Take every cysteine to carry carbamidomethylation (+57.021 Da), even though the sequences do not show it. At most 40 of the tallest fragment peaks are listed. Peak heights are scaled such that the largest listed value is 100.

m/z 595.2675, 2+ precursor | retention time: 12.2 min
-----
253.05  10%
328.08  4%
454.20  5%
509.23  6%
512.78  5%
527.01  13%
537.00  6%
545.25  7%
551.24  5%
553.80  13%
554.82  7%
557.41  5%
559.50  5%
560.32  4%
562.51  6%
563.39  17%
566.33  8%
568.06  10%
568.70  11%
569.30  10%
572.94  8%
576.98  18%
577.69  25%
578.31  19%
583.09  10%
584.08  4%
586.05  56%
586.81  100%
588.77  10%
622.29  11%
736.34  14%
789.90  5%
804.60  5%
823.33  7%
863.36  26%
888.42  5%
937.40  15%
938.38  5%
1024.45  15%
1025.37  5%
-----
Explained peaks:
253.05	y2+
454.20	y4+
509.23	b5+
512.78	b10++
551.24	y5-NH3+
568.06	y5+
586.05	precursor-H2O++
622.29	b6+
736.34	b7+
823.33	b8+
888.42	y8-NH3+
937.40	b9+
938.38	b9+ isotope
1024.45	b10+
1025.37	b10+ isotope
Interpretation: LGNSHINSNSM[Oxidation]
Conf.: almost certain, 99%
Modified residues: oxidation on M11
Molecular formula: C46H76N16O19S
Theoretical neutral mass: 1188.5193 Da
Explained intensity: 33%
Bond coverage: 6 of 10
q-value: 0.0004
Precursor neutral mass: 1188.520 Da
Peptide ends: one end was not made by the enzyme
Order taken from the database: L1-H5

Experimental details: Recorded for this sample: run type: standard; material: synthetic tryptic peptide pool. Instrument: Orbitrap Fusion ETD (fragmentation by CID). Fragment m/z values are accurate only to about 0.5. Sample: chemically synthesised peptides.